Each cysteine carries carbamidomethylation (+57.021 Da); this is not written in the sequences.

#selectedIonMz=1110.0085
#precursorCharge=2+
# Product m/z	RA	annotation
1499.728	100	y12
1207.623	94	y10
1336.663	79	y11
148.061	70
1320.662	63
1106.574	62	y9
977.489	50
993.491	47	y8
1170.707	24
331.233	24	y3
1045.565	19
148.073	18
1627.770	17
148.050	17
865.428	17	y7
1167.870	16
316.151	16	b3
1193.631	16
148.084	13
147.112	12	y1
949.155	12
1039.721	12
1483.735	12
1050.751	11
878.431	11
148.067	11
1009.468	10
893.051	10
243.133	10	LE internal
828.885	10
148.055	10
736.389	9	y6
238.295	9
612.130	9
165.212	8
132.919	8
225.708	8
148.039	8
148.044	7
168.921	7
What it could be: {"SDLEM(ox)QYETLQEELM(diox)ALK": "very likely, 90%"}
Mods: oxidation on M5 and dioxidation on M15
Molecular formula: C93H151N21O37S2
Precursor error: +0.1 ppm
Backbone bonds with an ion: 10 of 17
From protein: Keratin, type I cytoskeletal 9 (KRT9, P35527)
Position in protein: 272-289
Protein's organism: Homo sapiens

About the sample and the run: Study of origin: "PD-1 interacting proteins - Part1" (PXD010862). Organism(s): Mus musculus. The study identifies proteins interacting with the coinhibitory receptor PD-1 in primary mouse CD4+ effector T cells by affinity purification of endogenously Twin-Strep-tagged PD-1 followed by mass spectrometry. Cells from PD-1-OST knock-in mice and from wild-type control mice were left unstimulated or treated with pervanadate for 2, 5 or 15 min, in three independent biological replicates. Experimental condition: material: CD4+ effector T cells; extract: Strep-Tactin affinity purification of PD-1 complexes. Proteins were cut into peptides with trypsin. The instrument used was Orbitrap Fusion Lumos. Multiply charged fragments may be listed at their singly charged m/z, since the data were charge-deconvoluted.